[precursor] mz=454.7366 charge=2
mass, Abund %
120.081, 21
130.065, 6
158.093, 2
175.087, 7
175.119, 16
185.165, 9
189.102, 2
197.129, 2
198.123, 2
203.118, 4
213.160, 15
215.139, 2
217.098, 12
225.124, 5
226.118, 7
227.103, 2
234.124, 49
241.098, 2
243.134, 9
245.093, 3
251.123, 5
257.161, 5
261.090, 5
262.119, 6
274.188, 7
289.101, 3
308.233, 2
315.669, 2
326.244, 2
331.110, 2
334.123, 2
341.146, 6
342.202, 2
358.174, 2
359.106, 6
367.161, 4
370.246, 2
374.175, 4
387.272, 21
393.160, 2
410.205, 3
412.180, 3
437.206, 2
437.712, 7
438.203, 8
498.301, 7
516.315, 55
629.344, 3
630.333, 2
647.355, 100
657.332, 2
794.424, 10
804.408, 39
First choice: NFMELVR (0.99)
Chemical formula: C40H65N11O11S | Share of listed intensity explained: 72% | Measured neutral mass: 907.459 Da
Annotated peaks: 120.081 F immonium, 158.093 y1-NH3, 175.119 y1, 185.165 LV-CO internal, 213.160 LV internal, 215.139 EL-CO internal, 225.124 EL-H2O internal, 234.124 a2, 243.134 EL internal, 245.093 b2-NH3, 257.161 y2-NH3, 261.090 ME internal, 262.119 b2, 274.188 y2, 315.669 y5-NH3++, 342.202 ELV internal, 370.246 y3-NH3, 374.175 MEL internal, 387.272 y3, 393.160 b3, 498.301 y4-H2O, 516.315 y4, 629.344 y5-H2O, 630.333 y5-NH3, 647.355 y5, 794.424 y6

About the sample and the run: The study covers Spodoptera frugiperda and Trichoplusia ni. The sample: strain: High Five; material: cells; extract: tryptic peptides, high pH reversed-phase prefractionated; method: MaxQuant Andromeda peak list, HCD FTMS. Digestion: trypsin. The software merged each recognised isotope cluster into one peak at charge 1.